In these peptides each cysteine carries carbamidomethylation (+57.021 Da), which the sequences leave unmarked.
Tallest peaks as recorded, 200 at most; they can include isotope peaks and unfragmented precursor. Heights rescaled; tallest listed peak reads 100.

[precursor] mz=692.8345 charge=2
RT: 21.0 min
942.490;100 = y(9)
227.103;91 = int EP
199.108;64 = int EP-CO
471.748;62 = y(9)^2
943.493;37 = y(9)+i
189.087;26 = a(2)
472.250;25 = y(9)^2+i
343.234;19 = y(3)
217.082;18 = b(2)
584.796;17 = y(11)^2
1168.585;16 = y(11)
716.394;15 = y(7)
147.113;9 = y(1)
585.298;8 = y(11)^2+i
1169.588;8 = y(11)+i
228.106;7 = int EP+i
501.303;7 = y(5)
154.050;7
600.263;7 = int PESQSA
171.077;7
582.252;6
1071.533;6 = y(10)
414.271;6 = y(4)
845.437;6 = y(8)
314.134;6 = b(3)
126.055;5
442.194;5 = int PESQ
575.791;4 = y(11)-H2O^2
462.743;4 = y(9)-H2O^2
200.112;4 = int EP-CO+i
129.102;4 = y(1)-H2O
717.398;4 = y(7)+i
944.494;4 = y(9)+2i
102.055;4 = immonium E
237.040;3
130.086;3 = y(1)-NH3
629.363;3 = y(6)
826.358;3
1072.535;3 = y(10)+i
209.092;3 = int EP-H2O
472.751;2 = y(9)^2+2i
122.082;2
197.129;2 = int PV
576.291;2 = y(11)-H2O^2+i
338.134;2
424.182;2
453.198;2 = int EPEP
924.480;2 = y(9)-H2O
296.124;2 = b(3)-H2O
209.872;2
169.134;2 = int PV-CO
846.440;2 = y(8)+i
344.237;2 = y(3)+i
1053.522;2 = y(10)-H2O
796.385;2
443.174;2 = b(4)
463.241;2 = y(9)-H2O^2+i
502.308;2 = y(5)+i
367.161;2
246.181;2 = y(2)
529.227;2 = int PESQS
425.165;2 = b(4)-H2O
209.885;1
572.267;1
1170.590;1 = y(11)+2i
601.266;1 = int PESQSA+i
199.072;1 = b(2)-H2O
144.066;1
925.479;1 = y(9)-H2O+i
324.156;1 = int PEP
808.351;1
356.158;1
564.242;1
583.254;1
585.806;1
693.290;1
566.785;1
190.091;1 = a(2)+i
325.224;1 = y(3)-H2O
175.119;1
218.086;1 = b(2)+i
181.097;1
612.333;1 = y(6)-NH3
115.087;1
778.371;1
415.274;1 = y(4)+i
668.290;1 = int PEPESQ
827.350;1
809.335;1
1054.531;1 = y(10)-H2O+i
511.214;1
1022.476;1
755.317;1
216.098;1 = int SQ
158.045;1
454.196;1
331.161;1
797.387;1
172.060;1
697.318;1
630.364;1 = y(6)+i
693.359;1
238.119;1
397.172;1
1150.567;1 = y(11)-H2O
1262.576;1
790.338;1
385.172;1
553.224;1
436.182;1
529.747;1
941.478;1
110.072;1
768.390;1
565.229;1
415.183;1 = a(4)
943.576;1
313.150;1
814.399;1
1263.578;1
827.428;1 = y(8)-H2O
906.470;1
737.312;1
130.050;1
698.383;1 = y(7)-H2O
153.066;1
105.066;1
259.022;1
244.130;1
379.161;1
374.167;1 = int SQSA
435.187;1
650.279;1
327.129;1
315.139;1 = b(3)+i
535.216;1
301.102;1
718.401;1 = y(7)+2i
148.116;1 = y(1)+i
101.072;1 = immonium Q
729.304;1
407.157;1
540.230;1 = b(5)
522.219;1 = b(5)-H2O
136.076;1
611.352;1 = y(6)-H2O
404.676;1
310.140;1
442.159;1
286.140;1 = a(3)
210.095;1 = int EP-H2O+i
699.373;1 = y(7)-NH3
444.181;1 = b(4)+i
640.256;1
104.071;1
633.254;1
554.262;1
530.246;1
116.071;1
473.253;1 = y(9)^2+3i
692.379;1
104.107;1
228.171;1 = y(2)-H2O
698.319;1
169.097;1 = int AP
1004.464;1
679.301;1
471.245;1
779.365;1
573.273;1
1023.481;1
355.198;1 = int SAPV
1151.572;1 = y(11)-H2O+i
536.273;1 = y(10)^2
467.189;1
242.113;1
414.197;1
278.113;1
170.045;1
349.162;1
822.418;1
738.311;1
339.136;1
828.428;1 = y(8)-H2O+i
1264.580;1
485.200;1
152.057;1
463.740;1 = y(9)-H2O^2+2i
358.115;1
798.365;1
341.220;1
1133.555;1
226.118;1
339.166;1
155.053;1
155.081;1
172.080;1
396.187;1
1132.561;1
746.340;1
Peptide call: SEPEPESQSAPVK - 99%
Chemical formula: C58H93N15O24; Monoisotopic mass: 1383.6518 Da; Share of listed intensity explained: 87%; Order not fixed by the main ion series: S1-E2

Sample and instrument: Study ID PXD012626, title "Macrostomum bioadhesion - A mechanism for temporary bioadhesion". organism=Macrostomum lignano. The sample: strain: DV1. Protease used: trypsin. The mass spectrometer used was Q Exactive, with HCD as the fragmentation method.